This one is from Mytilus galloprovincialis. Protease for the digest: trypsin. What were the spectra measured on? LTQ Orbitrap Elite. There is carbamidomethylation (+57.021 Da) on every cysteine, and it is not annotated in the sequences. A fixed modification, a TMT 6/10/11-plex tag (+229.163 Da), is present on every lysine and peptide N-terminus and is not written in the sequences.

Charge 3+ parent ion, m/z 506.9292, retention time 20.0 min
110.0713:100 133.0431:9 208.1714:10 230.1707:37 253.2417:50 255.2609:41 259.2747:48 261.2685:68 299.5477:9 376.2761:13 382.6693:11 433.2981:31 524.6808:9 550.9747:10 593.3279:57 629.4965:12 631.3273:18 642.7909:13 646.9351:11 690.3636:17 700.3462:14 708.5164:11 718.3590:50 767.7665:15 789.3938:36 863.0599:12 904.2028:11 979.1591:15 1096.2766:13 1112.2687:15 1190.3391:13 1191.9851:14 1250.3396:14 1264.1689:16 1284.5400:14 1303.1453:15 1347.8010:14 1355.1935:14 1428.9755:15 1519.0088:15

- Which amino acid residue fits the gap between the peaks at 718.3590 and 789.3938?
  gap=71.0348; residue=alanine (A); residue mass=71.0371

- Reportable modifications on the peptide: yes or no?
  Modifications to report: none.

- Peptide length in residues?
  The peptide has 10 residues.

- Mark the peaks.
  376.2761 y1 +K; 433.2981 y2 +G; 593.3279 y3 +C; 631.3273 b4; 718.3590 b5 +S; 789.3938 b6 +A; 700.3462 b5-H2O; 690.3636 a5; 110.0713 imm(H); 133.0431 imm(C(cam)); 230.1707 cleaved tag

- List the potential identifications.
  SQEGSAHCGK (prob. 0.99)

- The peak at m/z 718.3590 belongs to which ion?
  You are looking at b5 at m/z 718.3590, which corresponds to the first 5 residues (SQEGS), charge 1+.

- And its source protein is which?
  C2H2-type domain-containing protein (MGAL_10B043576, A0A8B6FRE1), residues 317 to 326.